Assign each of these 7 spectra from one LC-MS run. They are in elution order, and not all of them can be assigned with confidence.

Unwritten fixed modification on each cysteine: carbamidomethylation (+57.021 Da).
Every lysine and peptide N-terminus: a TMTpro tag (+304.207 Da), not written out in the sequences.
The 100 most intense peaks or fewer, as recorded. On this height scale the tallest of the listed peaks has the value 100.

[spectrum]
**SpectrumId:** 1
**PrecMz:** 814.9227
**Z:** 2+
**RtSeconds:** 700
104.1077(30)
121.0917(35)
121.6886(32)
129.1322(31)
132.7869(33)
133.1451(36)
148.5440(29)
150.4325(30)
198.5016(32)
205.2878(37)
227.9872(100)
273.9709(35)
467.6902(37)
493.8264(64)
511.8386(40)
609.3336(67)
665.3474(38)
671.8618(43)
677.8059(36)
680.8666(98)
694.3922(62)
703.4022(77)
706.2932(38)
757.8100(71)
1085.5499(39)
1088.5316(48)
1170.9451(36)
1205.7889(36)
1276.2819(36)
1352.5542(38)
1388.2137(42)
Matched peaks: no assignments
Candidate: no peptide assigned

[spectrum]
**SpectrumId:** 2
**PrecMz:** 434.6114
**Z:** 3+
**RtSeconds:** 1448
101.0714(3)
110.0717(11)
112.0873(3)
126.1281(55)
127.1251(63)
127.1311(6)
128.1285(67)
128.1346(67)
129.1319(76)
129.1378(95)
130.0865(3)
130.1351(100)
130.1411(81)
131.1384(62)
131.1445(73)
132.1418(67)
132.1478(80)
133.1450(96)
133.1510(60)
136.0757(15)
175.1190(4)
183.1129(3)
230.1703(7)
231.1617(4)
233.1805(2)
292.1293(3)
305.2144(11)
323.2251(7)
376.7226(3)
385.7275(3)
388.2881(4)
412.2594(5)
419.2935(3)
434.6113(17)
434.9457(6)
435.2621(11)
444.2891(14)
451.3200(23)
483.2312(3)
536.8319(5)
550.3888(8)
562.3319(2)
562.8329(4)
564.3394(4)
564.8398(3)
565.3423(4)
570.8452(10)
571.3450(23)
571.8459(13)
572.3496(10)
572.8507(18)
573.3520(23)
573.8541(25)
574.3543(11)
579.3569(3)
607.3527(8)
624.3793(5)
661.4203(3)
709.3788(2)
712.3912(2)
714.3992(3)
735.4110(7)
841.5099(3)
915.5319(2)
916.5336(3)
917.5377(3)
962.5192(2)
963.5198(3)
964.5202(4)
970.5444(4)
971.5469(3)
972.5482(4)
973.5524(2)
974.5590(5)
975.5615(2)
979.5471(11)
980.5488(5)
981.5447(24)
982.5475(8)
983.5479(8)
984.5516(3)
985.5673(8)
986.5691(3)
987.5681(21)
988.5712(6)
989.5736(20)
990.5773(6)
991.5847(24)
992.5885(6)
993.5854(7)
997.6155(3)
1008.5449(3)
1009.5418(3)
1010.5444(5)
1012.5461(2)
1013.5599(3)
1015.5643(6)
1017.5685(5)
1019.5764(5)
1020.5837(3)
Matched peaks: no assignments
Candidate: unknown

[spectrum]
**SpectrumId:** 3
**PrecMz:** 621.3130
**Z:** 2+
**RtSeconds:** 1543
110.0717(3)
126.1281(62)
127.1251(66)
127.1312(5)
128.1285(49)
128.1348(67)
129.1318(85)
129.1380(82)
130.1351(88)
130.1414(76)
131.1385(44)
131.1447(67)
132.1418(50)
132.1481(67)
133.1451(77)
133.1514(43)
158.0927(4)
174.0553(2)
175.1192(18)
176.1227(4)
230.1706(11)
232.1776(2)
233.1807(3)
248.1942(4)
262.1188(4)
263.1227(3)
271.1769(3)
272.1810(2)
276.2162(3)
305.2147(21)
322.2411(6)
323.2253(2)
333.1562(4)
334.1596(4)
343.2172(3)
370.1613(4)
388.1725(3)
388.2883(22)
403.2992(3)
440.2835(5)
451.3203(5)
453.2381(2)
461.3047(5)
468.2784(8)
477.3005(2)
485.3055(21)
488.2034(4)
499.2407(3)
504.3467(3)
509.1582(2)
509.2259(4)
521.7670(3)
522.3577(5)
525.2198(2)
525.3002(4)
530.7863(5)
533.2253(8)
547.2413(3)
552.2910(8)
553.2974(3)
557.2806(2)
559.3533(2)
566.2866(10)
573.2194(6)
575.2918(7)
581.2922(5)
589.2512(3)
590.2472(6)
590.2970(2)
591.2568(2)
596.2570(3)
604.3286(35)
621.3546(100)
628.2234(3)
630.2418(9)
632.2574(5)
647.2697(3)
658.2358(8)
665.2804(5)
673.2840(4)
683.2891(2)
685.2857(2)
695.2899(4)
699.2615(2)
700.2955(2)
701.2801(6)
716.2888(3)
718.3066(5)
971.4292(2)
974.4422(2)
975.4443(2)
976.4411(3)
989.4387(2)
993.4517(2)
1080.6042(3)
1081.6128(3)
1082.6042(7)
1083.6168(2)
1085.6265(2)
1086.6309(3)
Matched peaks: no assignments
Candidate: not identified

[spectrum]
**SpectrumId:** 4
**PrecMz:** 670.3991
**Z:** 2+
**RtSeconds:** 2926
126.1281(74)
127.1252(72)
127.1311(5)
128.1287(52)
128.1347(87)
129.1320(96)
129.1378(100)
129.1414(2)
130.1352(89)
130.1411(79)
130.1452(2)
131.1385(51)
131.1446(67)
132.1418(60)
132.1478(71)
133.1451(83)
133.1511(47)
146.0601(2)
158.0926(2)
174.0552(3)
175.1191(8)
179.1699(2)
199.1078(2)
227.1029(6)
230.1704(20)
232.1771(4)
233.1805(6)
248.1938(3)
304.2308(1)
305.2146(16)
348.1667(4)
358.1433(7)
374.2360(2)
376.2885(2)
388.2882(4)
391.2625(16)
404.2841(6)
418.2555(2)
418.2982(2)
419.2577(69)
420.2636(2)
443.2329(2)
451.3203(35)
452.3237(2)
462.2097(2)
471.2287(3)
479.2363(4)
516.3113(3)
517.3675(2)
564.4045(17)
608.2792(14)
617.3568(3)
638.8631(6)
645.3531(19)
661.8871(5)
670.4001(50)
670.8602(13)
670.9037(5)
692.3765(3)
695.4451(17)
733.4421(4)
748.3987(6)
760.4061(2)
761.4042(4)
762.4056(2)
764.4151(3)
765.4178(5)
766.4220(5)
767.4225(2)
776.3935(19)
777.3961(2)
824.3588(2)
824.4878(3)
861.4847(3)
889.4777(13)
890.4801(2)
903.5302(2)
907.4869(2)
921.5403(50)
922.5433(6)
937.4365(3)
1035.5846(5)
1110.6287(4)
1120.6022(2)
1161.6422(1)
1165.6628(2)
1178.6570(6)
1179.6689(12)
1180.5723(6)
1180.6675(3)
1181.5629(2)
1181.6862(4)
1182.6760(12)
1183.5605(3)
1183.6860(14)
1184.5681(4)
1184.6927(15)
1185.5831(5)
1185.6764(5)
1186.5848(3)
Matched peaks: no assignments
Candidate: no reliable match

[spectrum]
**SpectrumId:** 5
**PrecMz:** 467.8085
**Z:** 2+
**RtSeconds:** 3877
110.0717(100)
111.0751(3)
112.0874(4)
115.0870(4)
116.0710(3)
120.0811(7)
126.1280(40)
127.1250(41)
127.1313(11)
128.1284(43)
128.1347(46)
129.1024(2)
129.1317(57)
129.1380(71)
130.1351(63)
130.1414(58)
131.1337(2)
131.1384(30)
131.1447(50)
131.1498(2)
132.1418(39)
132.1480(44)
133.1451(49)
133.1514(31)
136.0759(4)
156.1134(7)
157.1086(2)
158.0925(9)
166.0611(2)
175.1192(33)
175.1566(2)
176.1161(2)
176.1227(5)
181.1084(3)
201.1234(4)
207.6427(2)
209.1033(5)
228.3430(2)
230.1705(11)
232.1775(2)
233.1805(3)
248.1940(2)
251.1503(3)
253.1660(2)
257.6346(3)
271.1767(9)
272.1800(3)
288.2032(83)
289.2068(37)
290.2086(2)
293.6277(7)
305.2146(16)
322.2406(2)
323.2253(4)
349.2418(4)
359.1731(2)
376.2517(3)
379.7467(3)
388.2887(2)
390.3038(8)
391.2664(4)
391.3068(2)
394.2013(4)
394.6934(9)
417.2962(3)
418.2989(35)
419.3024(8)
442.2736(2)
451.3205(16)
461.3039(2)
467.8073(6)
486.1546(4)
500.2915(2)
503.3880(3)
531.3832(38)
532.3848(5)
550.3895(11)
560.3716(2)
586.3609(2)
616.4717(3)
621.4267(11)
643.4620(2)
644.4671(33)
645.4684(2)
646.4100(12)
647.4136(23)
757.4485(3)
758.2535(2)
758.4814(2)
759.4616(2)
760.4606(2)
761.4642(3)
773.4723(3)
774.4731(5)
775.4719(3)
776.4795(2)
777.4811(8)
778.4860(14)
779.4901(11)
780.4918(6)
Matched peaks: no assignments
Candidate: no confident match

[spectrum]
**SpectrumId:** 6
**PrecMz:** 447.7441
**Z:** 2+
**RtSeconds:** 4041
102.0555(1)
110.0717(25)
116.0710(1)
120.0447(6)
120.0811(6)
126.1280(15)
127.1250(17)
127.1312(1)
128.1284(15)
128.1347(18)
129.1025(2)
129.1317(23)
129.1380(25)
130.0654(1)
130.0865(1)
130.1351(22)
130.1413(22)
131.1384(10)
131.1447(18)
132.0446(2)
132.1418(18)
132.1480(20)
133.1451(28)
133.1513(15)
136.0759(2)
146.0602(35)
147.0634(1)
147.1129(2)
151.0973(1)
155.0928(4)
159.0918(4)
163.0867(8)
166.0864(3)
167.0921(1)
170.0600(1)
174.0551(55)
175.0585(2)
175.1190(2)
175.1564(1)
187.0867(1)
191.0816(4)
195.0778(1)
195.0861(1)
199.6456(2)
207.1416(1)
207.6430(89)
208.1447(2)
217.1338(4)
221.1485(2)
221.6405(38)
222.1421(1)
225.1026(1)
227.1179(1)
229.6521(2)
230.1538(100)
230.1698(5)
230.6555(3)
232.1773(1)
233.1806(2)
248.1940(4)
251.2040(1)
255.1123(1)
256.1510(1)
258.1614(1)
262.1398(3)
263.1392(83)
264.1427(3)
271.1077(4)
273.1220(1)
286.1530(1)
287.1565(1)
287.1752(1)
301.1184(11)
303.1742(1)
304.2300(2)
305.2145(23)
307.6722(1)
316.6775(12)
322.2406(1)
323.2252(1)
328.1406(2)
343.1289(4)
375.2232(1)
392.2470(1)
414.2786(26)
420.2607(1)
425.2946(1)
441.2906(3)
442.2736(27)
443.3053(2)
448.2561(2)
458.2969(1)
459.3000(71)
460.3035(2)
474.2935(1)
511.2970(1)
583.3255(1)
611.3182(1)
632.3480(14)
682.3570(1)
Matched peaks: no assignments
Candidate: none found

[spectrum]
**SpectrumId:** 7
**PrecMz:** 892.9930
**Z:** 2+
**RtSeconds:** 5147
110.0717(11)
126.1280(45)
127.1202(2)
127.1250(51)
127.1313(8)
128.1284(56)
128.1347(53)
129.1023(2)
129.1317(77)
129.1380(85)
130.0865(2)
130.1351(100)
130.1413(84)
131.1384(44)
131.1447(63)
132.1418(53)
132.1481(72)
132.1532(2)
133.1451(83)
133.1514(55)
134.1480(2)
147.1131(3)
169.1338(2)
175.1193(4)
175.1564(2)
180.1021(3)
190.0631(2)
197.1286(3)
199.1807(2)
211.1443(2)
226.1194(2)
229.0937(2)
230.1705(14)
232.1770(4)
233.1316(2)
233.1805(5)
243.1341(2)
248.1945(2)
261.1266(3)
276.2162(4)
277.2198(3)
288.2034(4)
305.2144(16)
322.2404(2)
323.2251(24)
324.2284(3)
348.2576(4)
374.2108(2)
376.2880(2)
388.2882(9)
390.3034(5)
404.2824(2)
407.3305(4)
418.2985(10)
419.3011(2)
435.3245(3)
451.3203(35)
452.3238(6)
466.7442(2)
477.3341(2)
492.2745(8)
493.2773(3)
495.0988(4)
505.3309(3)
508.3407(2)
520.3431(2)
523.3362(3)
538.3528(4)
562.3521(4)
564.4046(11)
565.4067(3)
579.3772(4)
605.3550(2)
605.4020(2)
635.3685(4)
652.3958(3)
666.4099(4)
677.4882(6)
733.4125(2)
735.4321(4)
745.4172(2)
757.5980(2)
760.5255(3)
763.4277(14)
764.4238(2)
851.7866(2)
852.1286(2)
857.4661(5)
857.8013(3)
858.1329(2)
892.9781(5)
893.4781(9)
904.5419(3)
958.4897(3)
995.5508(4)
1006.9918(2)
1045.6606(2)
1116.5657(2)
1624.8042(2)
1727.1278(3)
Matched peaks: no assignments
Candidate: none found

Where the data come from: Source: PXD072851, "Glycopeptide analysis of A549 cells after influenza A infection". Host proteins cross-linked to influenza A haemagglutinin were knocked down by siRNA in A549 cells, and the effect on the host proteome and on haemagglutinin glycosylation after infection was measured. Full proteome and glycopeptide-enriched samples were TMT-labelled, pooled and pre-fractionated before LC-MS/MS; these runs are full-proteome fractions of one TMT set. Conditions of this sample: organism: Homo sapiens; influenza A virus; strain: A549; material: cells; fraction: F14. Peptides were generated by digestion with trypsin. Method used for fragmentation: HCD.